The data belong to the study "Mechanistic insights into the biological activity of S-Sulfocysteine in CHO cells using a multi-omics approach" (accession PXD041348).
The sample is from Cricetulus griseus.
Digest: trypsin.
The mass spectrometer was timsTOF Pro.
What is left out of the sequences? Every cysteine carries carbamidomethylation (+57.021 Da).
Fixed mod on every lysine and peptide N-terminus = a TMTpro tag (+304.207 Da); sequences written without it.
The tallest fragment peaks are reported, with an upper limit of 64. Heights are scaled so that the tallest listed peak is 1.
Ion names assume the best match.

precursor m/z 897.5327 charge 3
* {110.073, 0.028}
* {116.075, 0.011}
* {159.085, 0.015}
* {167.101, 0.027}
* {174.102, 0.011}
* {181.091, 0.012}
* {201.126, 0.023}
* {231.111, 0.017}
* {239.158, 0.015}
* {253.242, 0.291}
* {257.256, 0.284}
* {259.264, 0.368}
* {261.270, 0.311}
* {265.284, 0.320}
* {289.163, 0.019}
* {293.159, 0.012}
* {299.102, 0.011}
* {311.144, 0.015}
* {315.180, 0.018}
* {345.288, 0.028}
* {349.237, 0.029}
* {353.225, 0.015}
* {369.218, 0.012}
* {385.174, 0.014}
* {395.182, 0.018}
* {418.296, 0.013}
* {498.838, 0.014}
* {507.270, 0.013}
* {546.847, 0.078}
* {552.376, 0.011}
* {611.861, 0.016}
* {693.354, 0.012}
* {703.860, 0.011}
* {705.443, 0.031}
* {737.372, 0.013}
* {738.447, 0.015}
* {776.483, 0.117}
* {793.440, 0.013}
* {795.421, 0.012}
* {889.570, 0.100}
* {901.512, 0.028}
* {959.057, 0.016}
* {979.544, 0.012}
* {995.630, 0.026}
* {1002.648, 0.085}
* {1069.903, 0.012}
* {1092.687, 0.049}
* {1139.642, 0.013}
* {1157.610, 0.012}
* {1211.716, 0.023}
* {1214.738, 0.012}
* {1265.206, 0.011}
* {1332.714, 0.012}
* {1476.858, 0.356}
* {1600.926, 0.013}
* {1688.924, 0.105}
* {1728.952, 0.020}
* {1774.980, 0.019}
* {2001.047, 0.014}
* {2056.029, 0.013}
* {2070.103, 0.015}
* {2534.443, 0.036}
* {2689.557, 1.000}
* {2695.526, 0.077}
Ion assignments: 369.218 is y3 +PPR | 995.630 is y6 +PPK | 1092.687 is y7 +P | 546.847 is y7 2+ | 1476.858 is y11 | 1688.924 is y13 +PD | 901.512 is y14 2+ +I | 418.296 is b1 +L | 705.443 is b4 +SSL | 776.483 is b5 +A | 889.570 is b6 +I | 1002.648 is b7 +I | 1214.738 is b9 +PD | 1774.980 is b15-H2O | 385.174 is PGTE internal
Best match: LSSLAIIPDPGTEPPPKPPR
Posterior probability: 90%
Elemental formula: C111[13C]14H206N26[15N]4O34 | Monoisotopic mass: 2689.5664 Da | Mass error: +3.7 ppm | Matched intensity: 24% | Bond coverage: 9 of 19 | From protein: [F-actin]-monooxygenase MICAL1 (Mical1, A0A9J7JDS3) | Protein positions: 802-821 | Species: Cricetulus griseus | Observed mass: 2689.576 Da